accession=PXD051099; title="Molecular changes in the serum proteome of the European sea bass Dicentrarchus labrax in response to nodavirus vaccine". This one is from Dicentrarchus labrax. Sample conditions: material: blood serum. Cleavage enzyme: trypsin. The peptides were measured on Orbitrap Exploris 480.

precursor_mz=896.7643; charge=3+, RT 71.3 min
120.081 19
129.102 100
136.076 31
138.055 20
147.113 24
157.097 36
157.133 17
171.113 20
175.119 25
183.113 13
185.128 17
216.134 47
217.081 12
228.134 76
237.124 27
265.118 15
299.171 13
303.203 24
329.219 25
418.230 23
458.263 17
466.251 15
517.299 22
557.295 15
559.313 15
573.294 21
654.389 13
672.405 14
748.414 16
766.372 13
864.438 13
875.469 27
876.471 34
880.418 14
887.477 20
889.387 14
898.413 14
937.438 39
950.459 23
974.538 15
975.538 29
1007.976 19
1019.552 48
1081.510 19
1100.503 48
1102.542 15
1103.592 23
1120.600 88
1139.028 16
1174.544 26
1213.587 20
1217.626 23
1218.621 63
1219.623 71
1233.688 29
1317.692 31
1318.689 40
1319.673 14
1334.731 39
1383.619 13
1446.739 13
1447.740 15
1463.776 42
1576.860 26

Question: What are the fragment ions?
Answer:
175.119,y1
466.251,y4
766.372,y6
880.418,y7
937.438,y8
1100.503,y9
1213.587,y10
864.438,y15++
950.459,y17++
1007.976,y18++
1081.510,y19++
1139.028,y20++
1174.544,y21++
157.097,b2
228.134,b3
129.102,a2
458.263,int KTDI
120.081,F immonium
136.076,Y immonium

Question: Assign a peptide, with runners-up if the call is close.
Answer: GVALADFN[+0.9840]GDGKTDIIYGNWNGPHR
Probability correct: 0.98
Not ruled out: none found

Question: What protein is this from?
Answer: Cartilage acidic protein 1b (crtac1b, A0A1L2M119), residues 285 to 309; number of other genes with the same peptide: 1.

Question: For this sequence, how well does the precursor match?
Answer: The calculated m/z comes out at 896.7649, for an error of -0.7 ppm.